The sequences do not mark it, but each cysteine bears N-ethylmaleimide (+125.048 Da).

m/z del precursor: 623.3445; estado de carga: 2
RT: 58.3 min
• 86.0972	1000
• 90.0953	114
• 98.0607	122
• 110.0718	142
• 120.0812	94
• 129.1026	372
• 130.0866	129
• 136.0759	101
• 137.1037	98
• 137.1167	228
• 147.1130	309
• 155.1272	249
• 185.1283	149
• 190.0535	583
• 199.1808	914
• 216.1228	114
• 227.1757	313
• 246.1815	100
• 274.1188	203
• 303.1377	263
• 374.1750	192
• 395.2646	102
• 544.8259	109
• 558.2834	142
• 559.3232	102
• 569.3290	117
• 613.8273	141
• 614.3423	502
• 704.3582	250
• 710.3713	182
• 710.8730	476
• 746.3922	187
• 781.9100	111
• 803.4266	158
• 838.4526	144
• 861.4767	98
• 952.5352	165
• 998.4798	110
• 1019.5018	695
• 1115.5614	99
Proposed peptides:
- LISEVAQVGDSK	90%
Modified residues: none
Molecular formula: C53H92N14O20
Calculated mass: 1244.6612 Da
Mass error: +10.6 ppm
Cleavages seen: 4 of 11
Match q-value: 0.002
Source protein: Cell division cycle protein 20 homolog (fzy, Q6NR32)
Location: 142-153
Stretches of unproven order: S3-E4, A6-S11
Explained peaks: 147.1130 -> y1; 704.3582 -> y7; 803.4266 -> y8; 1019.5018 -> y10; 227.1757 -> b2; 129.1026 -> y1-18; 130.0866 -> y1-17; 1115.5614 -> y11-17; 558.2834 -> y11-17^2; 199.1808 -> a2; 86.0972 -> L/I immonium

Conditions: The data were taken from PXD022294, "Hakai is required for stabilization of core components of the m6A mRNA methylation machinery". The material is from Drosophila melanogaster. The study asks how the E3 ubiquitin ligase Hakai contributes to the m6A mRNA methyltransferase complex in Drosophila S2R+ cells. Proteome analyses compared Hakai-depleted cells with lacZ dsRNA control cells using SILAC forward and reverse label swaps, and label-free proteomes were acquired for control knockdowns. Conditions of this sample: strain: S2R+; material: cells; silac mix: Hakai knockdown (heavy) vs lacZ control knockdown (light), forward. Proteins were cut into peptides with trypsin. Setup: Q Exactive Plus, HCD.